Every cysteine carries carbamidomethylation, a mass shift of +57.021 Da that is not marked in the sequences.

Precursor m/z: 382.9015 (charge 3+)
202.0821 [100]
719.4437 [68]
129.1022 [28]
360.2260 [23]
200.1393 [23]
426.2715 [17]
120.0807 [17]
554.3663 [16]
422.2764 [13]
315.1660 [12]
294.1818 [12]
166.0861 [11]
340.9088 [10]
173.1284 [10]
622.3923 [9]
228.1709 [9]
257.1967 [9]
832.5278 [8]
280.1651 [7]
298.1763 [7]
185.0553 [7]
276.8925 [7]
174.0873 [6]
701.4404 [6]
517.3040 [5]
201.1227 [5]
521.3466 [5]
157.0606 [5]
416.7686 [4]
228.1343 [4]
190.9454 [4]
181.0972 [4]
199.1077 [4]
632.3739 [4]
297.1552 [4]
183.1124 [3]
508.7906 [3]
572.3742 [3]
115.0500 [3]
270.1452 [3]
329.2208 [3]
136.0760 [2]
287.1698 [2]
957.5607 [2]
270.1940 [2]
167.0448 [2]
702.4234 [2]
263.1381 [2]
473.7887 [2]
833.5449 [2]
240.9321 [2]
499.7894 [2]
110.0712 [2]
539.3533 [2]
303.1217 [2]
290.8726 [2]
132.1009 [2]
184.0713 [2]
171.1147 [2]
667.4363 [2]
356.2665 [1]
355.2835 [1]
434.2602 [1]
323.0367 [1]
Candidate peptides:
* ISNLPTVKKF 0.99
Mods: none; Formula: C54H91N13O14; Precursor error: +1.6 ppm; Matched intensity: 80%; Bond coverage: 9 of 9; Neutral mass: 1145.683 Da; Stretches of unproven order: none
Ions assigned:
202.0821,internal SN
719.4437,y6
360.2260,y6++
200.1393,internal NL-CO
426.2715,internal PTVK
120.0807,Imm-F
554.3663,internal PTVKK
422.2764,y3
315.1660,b3
294.1818,y2
166.0861,y1
173.1284,a2
622.3923,y5
228.1709,internal VK
257.1967,internal KK
832.5278,y7
280.1651,internal PTV-H2O
298.1763,internal PTV
174.0873,internal SN-CO
701.4404,y6-H2O
517.3040,y9++
201.1227,b2
521.3466,y4
416.7686,y7++
228.1343,internal NL
181.0972,internal PT-H2O
199.1077,internal PT
297.1552,b3-H2O
183.1124,b2-H2O
508.7906,y9-NH3++
329.2208,internal TVK
287.1698,a3
702.4234,y6-NH3
473.7887,y8++
184.0713,internal SN-H2O
356.2665,internal VKK

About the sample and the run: The sample is from Homo sapiens. Fragment ions were generated by HCD.